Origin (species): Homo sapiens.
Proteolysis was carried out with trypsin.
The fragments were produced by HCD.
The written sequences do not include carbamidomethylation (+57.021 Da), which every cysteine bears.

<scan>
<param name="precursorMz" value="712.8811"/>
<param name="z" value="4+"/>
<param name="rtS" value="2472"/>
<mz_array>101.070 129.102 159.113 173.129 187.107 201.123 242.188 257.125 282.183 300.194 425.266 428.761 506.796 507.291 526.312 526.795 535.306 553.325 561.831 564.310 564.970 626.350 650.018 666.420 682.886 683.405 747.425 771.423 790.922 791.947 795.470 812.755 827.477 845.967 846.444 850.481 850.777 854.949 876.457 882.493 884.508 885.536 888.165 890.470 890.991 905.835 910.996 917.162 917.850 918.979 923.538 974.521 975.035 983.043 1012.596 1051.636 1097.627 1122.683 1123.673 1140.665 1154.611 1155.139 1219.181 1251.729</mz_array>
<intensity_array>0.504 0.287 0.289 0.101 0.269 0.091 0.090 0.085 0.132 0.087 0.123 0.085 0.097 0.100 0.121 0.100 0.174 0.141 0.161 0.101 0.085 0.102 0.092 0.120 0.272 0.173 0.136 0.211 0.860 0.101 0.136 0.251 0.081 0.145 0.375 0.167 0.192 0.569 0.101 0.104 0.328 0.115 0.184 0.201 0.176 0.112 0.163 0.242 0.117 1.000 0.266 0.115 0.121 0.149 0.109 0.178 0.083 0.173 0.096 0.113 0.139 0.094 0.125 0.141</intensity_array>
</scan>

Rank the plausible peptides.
{"VSLLKDDLQGAQSEIEAKQEIQHLR": 0.99}

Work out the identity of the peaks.
101.07 = imm(Q), 159.11 = a2, 173.13 = internal SL-CO, 187.11 = b2, 201.12 = internal SL, 242.19 = internal LK, 257.13 = internal QGA, 282.18 = b3-H2O, 300.19 = b3, 425.27 = y3, 506.80 = b9^2+, 526.31 = y8^2+, 526.80 = b10-NH3^2+, 535.31 = b10^2+, 553.33 = y4, 561.83 = y9^2+, 626.35 = y10^2+, 682.89 = y11^2+, 771.42 = b7, 790.92 = y13^2+, 812.76 = y21^3+, 846.44 = y14-NH3^2+, 854.95 = y14^2+, 884.51 = b8, 890.47 = y15^2+, 917.16 = y24^3+, 918.98 = y16^2+

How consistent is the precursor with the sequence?
Taking 712.8845 as the calculated m/z, the error equals -4.8 ppm.